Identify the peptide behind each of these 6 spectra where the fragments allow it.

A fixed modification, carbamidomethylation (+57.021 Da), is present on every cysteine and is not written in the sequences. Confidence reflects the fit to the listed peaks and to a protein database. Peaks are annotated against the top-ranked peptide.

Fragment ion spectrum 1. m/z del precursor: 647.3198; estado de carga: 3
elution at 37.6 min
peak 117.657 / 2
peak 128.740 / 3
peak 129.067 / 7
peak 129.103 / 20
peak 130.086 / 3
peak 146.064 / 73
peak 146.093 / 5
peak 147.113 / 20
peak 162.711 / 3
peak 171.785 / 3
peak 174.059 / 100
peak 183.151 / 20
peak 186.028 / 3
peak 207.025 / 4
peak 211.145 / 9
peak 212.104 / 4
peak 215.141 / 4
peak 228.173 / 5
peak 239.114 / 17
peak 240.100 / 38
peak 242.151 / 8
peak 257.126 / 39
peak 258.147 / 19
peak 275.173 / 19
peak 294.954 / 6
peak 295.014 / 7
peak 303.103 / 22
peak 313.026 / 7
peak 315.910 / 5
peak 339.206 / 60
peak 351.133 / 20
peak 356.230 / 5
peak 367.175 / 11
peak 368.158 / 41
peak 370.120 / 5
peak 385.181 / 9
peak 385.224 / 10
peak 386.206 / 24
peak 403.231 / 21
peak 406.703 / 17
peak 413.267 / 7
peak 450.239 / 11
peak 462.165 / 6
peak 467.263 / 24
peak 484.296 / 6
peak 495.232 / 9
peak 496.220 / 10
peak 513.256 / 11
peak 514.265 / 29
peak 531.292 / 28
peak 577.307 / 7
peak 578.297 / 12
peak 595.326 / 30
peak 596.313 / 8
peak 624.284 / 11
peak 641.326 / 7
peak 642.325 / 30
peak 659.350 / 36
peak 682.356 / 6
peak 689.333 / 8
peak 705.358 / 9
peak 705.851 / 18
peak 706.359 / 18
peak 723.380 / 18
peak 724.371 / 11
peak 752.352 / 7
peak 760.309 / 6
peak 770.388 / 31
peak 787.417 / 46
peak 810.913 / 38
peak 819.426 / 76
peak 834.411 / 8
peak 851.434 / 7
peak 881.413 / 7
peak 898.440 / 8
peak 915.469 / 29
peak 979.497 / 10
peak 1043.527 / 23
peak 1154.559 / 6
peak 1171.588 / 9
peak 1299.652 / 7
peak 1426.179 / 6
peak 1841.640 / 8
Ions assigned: 147.113 = y1 +K, 275.173 = y2 +Q, 403.231 = y3 +Q, 531.292 = y4 +Q, 659.350 = y5 +Q, 787.417 = y6 +Q, 915.469 = y7 +Q, 1043.527 = y8 +Q, 1171.588 = y9 +Q, 1299.652 = y10 +Q, 257.126 = b2 +QQ, 385.181 = b3 +Q, 129.103 = y1-H2O, 130.086 = y1-NH3, 258.147 = y2-NH3, 385.224 = y3-H2O, 386.206 = y3-NH3, 514.265 = y4-NH3, 642.325 = y5-NH3, 770.388 = y6-NH3, 898.440 = y7-NH3, 1154.559 = y9-NH3, 239.114 = b2-H2O, 240.100 = b2-NH3, 367.175 = b3-H2O, 368.158 = b3-NH3, 495.232 = b4-H2O, 496.220 = b4-NH3
Peptide candidates:
#1 QQQQQQQQQQQQQQK 99%
Matched intensity: 42% | Backbone bonds with an ion: 12 of 14 | Observed mass: 1938.938 Da | Order not shown by the fragments: none

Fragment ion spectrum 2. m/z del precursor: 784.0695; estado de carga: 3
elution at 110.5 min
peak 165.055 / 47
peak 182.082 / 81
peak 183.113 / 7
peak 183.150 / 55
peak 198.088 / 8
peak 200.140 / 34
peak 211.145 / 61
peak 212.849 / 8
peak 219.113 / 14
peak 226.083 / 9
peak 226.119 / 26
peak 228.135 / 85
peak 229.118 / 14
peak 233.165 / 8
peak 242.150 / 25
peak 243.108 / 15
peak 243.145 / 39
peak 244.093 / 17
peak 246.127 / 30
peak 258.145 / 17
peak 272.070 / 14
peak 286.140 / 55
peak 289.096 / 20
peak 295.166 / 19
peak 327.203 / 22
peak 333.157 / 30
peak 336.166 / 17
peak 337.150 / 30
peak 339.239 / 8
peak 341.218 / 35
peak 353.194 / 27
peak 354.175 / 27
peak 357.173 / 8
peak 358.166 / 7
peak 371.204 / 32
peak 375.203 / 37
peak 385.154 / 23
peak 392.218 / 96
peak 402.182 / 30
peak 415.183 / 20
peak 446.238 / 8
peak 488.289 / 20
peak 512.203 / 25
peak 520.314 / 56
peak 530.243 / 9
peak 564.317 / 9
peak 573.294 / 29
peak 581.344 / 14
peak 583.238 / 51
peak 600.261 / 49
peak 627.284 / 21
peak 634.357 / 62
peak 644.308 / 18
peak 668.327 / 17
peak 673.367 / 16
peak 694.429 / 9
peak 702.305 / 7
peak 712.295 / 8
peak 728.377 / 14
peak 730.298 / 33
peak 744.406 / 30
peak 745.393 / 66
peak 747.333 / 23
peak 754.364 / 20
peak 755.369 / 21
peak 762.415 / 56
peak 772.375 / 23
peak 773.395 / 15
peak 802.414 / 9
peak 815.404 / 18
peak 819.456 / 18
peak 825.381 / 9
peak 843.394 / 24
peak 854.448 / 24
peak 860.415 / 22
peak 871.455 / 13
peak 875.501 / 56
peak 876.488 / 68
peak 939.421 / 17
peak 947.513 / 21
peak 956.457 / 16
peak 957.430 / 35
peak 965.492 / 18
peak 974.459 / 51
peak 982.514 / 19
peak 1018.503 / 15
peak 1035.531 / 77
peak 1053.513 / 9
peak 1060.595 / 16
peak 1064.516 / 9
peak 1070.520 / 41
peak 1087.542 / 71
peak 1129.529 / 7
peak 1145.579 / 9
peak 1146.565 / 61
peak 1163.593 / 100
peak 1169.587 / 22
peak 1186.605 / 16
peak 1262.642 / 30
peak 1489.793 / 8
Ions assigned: 182.082 = y1 +Y, 295.166 = y2 +L, 392.218 = y3 +P, 520.314 = y4 +K, 634.357 = y5 +N, 762.415 = y6 +Q, 875.501 = y7 +I, 1035.531 = y8 +C, 1163.593 = y9 +Q, 1489.793 = y12 +NLV, 745.393 = y12^2+, 286.140 = b3 +GDL, 415.183 = b4 +E, 600.261 = b6 +NA, 747.333 = b7 +F, 860.415 = b8 +L, 974.459 = b9 +N, 1087.542 = b10 +L, 1186.605 = b11 +V, 1018.503 = y8-NH3, 1146.565 = y9-NH3, 512.203 = b5-NH3, 583.238 = b6-NH3, 730.298 = b7-NH3, 843.394 = b8-NH3, 956.457 = b9-H2O, 957.430 = b9-NH3, 1070.520 = b10-NH3, 1169.587 = b11-NH3, 258.145 = a3, 183.150 = internal-PL-CO, 200.140 = internal-LN-CO, 211.145 = internal-PL, 219.113 = internal-AF, 226.083 = internal-EN-H2O, 228.135 = internal-LN, 229.118 = internal-DL, 242.150 = internal-IQ, 243.108 = internal-QN, 243.145 = internal-NK, 244.093 = internal-EN, 289.096 = internal-QC, 327.203 = internal-NLV, 333.157 = internal-NAF, 339.239 = internal-KPL, 341.218 = internal-LNL, 371.204 = internal-QNK, 375.203 = internal-FLN, 402.182 = internal-QCI, 446.238 = internal-NAFL, 488.289 = internal-FLNL, 530.243 = internal-QCIQ
Peptide candidates:
#1 GDLENAFLNLVQCIQNKPLY picked at isotope +1 90%
Matched intensity: 69% | Backbone bonds with an ion: 16 of 19 | Observed mass: 2349.187 Da (M+1 peak) | Order not shown by the fragments: G1-L3, N5-A6

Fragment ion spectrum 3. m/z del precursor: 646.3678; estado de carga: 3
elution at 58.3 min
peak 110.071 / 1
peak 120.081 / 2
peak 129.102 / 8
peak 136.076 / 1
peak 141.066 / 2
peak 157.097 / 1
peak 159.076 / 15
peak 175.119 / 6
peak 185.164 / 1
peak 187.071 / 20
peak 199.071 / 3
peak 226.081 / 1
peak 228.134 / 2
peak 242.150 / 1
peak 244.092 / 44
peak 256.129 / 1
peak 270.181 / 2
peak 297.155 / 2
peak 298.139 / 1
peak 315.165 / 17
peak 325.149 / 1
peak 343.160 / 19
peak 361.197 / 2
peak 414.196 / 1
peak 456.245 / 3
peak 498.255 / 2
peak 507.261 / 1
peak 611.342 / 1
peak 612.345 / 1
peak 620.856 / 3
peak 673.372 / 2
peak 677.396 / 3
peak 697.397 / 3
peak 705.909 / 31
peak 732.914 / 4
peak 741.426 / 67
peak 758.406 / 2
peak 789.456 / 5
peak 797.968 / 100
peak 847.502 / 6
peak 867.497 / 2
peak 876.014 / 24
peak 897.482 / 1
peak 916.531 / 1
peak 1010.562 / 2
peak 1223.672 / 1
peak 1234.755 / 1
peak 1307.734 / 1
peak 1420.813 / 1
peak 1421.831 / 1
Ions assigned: 758.406 = y7, 620.856 = y11^2+, 677.396 = y12^2+ +L, 705.909 = y13^2+ +G, 741.426 = y14^2+ +A, 797.968 = y15^2+ +I, 847.502 = y16^2+ +V, 876.014 = y17^2+ +G, 187.071 = b2 +DA, 244.092 = b3 +G, 343.160 = b4 +V, 456.245 = b5 +I, 697.397 = b8 +AGL, 897.482 = y8-NH3, 1010.562 = y9-NH3, 1223.672 = y11-NH3, 612.345 = y11-NH3^2+, 732.914 = y14-NH3^2+, 789.456 = y15-NH3^2+, 867.497 = y17-NH3^2+, 226.081 = b3-H2O, 325.149 = b4-H2O, 159.076 = a2, 129.102 = internal-GV-CO, 157.097 = internal-GV, 242.150 = internal-IAG, 270.181 = internal-GVI
Peptide candidates:
#1 DAGVIAGLNVLRIIN[+0.9840]EPTA 85%
#2 something unlisted 15%
Matched intensity: 87% | Backbone bonds with an ion: 8 of 18 | Observed mass: 1936.082 Da | Order not shown by the fragments: D1-A2, N9-R12, I13-A19

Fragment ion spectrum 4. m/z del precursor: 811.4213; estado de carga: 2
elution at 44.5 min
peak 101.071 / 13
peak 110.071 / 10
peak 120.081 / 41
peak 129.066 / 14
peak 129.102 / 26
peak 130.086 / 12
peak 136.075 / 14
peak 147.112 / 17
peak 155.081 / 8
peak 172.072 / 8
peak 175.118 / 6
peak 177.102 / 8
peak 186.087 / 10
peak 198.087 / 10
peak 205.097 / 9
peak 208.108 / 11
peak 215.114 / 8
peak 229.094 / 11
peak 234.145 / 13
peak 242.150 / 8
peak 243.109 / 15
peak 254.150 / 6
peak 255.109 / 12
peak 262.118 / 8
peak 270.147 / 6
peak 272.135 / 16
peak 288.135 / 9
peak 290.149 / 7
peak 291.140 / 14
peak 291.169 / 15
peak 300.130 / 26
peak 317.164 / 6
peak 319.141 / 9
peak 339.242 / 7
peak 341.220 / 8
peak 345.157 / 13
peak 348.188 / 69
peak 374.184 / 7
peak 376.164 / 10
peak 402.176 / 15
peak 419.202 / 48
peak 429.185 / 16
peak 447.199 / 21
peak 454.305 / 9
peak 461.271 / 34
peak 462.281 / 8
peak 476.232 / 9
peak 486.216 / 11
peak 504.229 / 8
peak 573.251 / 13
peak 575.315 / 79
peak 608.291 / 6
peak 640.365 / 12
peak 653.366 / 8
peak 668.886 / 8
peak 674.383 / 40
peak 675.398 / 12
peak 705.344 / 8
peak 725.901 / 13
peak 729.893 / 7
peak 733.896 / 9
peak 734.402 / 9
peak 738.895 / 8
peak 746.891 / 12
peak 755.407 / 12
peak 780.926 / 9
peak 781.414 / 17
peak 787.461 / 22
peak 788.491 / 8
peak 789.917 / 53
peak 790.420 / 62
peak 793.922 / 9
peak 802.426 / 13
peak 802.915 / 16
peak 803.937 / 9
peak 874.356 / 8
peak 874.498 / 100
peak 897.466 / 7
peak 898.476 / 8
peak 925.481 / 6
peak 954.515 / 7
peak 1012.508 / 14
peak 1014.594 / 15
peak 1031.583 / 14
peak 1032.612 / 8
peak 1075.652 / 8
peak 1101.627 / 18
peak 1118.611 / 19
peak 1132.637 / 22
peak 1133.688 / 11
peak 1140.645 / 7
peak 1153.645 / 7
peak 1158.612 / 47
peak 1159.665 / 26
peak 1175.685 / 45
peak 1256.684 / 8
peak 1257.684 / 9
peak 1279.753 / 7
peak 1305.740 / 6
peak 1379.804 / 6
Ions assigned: 147.112 = y1 +K, 234.145 = y2 +S, 291.169 = y3 +G, 348.188 = y4 +G, 461.271 = y5 +L, 575.315 = y6 +N, 674.383 = y7 +V, 787.461 = y8 +L, 874.498 = y9 +S, 1031.583 = y10 +R[+0.9840], 1118.611 = y11 +S, 129.066 = b2 +GA, 186.087 = b3 +G, 243.109 = b4 +G, 300.130 = b5 +G, 447.199 = b6 +F, 129.102 = y1-H2O, 130.086 = y1-NH3, 1158.612 = y12-NH3, 429.185 = b6-H2O, 486.216 = b7-H2O, 101.071 = a2, 215.114 = a4, 272.135 = a5, 419.202 = a6, 802.915 = prec-NH3^2+, 172.072 = internal-GGG, 177.102 = internal-GF-CO, 205.097 = internal-GF, 262.118 = internal-GGF, 319.141 = internal-GGGF, 120.081 = F immonium
Peptide candidates:
#1 GAGGGFGSR[+0.9840]SLVNLGGSK 99%
Matched intensity: 50% | Backbone bonds with an ion: 16 of 17 | Observed mass: 1620.828 Da | Order not shown by the fragments: G1-A2

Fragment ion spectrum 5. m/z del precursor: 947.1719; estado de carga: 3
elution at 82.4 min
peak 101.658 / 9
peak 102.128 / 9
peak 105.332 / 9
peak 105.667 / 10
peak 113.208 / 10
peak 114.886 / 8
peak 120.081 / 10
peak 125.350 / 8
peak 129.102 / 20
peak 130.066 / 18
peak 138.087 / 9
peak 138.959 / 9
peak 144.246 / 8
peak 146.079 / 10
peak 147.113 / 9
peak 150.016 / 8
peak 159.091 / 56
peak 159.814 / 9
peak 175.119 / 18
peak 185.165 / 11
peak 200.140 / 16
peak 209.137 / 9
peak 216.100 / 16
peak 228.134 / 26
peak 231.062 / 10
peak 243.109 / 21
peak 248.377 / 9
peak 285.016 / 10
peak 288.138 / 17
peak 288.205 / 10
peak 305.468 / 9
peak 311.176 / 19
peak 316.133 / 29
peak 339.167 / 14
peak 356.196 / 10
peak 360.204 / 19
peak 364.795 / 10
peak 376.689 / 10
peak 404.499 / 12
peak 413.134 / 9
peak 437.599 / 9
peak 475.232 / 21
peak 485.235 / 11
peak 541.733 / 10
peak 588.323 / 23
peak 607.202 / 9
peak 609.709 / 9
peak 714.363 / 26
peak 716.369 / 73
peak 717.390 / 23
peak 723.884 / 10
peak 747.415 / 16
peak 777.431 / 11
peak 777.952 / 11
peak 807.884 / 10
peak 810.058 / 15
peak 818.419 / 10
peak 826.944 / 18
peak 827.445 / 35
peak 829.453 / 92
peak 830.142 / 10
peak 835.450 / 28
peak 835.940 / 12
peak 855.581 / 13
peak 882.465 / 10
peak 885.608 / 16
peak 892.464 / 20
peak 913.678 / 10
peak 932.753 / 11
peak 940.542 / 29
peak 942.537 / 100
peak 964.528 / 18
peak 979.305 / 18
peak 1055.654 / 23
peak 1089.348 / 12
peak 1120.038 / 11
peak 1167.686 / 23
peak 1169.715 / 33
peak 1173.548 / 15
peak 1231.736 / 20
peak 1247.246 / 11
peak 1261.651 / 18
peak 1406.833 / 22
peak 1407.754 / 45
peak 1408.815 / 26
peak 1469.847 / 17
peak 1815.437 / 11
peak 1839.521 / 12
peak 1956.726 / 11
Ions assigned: 175.119 = y1 +R, 716.369 = y6, 829.453 = y7 +L, 942.537 = y8 +L, 231.062 = b2 +DD, 356.196 = internal-NQI
Peptide candidates:
#1 DDLKNQILNLTTDNANILLQIDNAR picked at isotope +1 75%
#2 something unlisted 25%
Observed mass: 2838.494 Da (M+1 peak)

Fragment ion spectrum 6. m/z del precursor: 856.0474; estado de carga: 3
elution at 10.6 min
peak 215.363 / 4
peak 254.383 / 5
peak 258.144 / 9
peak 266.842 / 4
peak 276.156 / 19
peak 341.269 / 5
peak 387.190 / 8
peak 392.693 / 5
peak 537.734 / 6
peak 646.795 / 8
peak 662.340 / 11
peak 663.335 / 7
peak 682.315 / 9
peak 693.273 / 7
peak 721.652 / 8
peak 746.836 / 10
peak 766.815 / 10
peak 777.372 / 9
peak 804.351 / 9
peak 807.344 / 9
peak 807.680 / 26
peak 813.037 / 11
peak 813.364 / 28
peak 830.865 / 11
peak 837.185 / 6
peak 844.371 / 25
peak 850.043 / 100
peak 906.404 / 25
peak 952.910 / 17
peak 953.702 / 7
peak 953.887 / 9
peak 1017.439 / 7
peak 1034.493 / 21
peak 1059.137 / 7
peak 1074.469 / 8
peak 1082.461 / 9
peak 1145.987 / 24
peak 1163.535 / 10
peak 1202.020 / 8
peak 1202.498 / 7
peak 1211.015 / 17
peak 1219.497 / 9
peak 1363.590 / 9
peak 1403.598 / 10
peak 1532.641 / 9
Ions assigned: 276.156 = y2 +EK, 662.340 = y5 +KEE, 777.372 = y6 +D, 906.404 = y7 +E, 1034.493 = y8 +K, 1163.535 = y9 +E, 646.795 = y10^2+ +E, 682.315 = y11^2+ +A, 746.836 = y12^2+ +E, 804.351 = y13^2+ +D, 813.037 = y20^3+, 1074.469 = b9, 537.734 = b9^2+, 1403.598 = b12 +EAE, 1532.641 = b13 +E, 766.815 = b13^2+, 830.865 = b14^2+ +K, 952.910 = b16^2+ +ED, 1145.987 = b19^2+ +KEE, 258.144 = y2-H2O, 387.190 = y3-H2O, 1202.020 = b20-NH3^2+, 850.043 = prec-H2O^3+
Peptide candidates:
#1 ERDKEVSDDEAEEKEDKEEEK 99%
Matched intensity: 62% | Backbone bonds with an ion: 11 of 20 | Observed mass: 2565.120 Da | Order not shown by the fragments: R2-D8, K17-E19, E20-K21

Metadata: The sample comes from Homo sapiens. Spectra were acquired by HCD fragmentation.